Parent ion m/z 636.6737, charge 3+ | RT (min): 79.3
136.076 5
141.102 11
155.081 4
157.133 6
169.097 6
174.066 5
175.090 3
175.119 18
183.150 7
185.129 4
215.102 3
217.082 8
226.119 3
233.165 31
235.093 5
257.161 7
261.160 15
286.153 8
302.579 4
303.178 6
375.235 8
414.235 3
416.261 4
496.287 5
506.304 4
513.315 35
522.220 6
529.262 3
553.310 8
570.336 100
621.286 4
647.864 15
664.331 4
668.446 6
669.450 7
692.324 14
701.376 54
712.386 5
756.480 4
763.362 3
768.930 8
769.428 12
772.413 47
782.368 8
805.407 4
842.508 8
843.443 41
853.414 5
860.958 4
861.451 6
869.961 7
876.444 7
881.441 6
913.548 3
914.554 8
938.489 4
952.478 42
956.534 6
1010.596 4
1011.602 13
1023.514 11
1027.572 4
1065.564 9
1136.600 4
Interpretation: FIYDKDVAIAAMGPIQR (confidence 99%)
Modifications: none
Theoretical neutral mass: 1906.9975 Da
Mass error: +0.9 ppm
Intensity explained: 67%
Backbone bonds with an ion: 12 of 16
Protein: Mitochondrial-processing peptidase subunit beta (KK1_030138, A0A151S069)
Stretches of unproven order: F1-I2, Y3-D6
Ion assignments: [(136.076, "Imm-Y"), (155.081, "internal GP"), (157.133, "internal AI-28"), (175.119, "y1"), (185.129, "internal AI"), (215.102, "internal DV"), (233.165, "a2"), (257.161, "y4^2+"), (261.160, "b2"), (286.153, "y2-17"), (303.178, "y2"), (414.235, "internal KDVA"), (416.261, "y3"), (496.287, "y4-17"), (513.315, "y4"), (522.220, "internal YDKD"), (553.310, "y5-17"), (570.336, "y5"), (701.376, "y6"), (772.413, "y7"), (782.368, "b6"), (843.443, "y8"), (881.441, "b7"), (952.478, "b8"), (956.534, "y9"), (1027.572, "y10"), (1065.564, "b9"), (1136.600, "b10")]
Probably mixed in: IFPASSPAILVR/2 at m/z 635.88, with y6 668.446, y8 842.508, y9 913.548, y10 1010.596

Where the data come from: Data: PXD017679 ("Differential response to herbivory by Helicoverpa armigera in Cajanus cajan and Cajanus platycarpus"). The origin of the sample is Cajanus cajan. Leaf proteomes of pod borer susceptible Cajanus cajan and resistant wild relative Cajanus platycarpus are compared after Helicoverpa armigera herbivory. The design likely includes control and herbivore-fed leaves at time points such as 96 h. Experimental condition: material: leaf. The peptides come from proteins digested with trypsin. Instrument | Q Exactive HF.